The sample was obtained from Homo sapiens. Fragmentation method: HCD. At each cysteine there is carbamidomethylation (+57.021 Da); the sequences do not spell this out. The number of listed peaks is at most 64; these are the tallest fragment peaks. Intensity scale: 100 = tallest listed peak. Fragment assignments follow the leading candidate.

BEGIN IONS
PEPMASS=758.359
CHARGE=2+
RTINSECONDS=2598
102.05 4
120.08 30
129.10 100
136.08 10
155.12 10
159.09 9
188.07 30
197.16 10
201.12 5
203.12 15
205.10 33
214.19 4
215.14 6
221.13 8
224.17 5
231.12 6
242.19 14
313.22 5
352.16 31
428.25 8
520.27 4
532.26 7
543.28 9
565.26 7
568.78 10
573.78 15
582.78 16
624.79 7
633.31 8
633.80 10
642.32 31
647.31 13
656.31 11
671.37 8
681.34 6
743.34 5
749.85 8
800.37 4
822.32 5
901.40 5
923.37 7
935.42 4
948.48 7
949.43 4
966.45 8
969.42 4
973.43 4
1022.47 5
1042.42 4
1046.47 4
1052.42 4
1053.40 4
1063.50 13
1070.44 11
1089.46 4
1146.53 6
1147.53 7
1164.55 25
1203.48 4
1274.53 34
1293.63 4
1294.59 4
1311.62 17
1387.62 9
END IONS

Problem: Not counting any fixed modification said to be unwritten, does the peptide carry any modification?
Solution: The answer is no.

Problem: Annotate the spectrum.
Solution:
  120.08 immonium F
  136.08 immonium Y
  159.09 immonium W
  205.10 y1
  214.19 a2
  224.17 b2-H2O
  242.19 b2
  313.22 b3
  352.16 y2
  428.25 b4
  532.26 b9(2+)
  543.28 b5
  573.78 b10-H2O(2+)
  582.78 b10(2+)
  647.31 b11-H2O(2+)
  656.31 b11(2+)
  671.37 b6
  749.85 precursor-NH3(2+)
  948.48 b8
  973.43 y7
  1046.47 b9-NH3
  1063.50 b9
  1146.53 b10-H2O
  1147.53 b10-NH3
  1164.55 b10
  1203.48 y9
  1274.53 y10
  1294.59 b11-NH3
  1311.62 b11
  1387.62 y11

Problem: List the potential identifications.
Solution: KIADDKYNDTFW
How sure: 0.99

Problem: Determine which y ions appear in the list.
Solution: y1, y2, y7, y9, y10 and y11.

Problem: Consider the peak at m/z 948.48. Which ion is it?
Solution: The signal at m/z 948.48 is annotated b8: the first 8 residues (KIADDKYN), charge 1+.

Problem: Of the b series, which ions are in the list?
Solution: b2, b3, b4, b5, b6, b8, b9, b10 and b11.